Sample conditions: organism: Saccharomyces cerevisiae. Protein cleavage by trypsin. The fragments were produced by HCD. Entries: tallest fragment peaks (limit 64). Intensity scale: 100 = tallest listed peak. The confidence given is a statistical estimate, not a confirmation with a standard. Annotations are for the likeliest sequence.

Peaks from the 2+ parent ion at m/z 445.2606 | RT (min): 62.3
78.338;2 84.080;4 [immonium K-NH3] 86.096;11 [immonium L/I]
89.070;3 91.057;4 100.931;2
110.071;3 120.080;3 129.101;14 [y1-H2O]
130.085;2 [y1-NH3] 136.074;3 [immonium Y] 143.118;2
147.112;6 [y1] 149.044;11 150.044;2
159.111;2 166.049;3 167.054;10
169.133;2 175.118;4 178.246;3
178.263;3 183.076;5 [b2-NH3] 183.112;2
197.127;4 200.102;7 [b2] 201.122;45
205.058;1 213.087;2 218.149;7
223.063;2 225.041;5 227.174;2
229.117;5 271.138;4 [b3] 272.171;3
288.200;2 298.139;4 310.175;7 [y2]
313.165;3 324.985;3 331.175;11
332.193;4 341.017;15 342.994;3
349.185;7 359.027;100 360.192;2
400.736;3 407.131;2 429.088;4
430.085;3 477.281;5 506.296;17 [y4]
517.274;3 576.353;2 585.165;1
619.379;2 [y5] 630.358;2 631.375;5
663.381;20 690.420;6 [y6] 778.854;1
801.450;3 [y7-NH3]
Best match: AQAIPVYK, confident, 98%
Precursor mass error: -0.3 ppm
Intensity explained: 21%
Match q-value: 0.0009
Residues the ladder does not order: A1-Q2, P5-V6